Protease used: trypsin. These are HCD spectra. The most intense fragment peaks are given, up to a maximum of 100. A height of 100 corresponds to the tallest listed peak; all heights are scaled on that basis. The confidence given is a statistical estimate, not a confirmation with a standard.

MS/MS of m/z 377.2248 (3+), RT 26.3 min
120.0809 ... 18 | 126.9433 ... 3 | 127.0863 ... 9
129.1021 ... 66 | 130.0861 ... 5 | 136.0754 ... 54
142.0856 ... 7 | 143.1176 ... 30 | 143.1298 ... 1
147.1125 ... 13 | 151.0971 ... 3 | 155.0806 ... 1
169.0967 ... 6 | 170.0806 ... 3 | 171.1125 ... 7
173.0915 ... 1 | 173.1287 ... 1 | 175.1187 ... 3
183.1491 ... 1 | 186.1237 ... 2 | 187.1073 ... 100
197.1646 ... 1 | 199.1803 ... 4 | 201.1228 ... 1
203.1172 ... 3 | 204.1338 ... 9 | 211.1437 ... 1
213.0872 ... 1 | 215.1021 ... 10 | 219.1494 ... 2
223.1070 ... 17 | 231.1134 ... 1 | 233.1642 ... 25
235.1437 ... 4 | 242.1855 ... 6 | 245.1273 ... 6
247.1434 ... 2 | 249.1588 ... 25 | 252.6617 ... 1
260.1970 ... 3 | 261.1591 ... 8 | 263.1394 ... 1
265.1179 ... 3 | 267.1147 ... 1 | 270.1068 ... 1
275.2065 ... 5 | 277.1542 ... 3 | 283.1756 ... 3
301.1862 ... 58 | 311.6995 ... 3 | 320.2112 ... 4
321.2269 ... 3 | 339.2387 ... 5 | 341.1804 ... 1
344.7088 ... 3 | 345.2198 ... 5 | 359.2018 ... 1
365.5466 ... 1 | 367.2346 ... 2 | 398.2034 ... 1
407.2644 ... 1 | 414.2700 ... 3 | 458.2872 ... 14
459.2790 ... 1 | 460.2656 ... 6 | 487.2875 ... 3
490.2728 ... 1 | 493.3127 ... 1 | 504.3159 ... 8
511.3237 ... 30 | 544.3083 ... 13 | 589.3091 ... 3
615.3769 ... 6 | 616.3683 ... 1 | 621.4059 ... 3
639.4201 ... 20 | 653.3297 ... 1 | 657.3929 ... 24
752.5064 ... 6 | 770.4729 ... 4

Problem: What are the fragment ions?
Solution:
127.0863,internal-PG-CO
129.1021,y1-H2O
130.0861,y1-NH3
136.0754,immonium Y
147.1125,y1
151.0971,y3^2+
155.0806,internal-PG
183.1491,internal-PL-CO
186.1237,y2-H2O
187.1073,a2
204.1338,y2
211.1437,internal-PL
215.1021,b2
235.1437,internal-VY-CO
242.1855,internal-LK
249.1588,internal-YL-CO
263.1394,internal-VY
277.1542,internal-YL
283.1756,y3-H2O
301.1862,y3
311.6995,y6-NH3^2+
320.2112,y6^2+
339.2387,internal-LKP
414.2700,y4
458.2872,y8^2+
504.3159,internal-VYLK
511.3237,y5
639.4201,y6
752.5064,y7

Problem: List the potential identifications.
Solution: DVYLKPLPGK [0.99]